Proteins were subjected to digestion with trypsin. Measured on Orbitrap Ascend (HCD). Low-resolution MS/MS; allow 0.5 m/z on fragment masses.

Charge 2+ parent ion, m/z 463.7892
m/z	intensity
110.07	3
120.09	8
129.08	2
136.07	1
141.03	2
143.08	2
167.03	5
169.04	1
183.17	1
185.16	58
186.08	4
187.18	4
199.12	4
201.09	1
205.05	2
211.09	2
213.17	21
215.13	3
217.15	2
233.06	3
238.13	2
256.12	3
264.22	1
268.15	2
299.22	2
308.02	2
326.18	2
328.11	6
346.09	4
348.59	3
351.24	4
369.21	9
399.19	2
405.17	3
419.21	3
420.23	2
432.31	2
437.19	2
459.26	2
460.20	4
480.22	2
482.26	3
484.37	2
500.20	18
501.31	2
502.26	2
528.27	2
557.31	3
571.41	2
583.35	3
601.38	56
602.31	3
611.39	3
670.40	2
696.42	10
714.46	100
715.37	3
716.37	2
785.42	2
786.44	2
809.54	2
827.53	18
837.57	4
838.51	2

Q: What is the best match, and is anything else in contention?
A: VLLTMIAR(+10.01)
Chance of being right: 99%

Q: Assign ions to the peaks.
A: 185.16 y_1 or a_2; 213.17 b_2; 238.13 y_2-H2O; 256.12 y_2; 351.24 y_3-H2O; 369.21 y_3; 482.26 y_4-H2O; 500.20 y_4; 501.31 y_4 iso1; 583.35 y_5-H2O; 601.38 y_5; 602.31 y_5 iso1; 696.42 y_6-H2O; 714.46 y_6; 715.37 y_6 iso1; 809.54 y_7-H2O; 827.53 y_7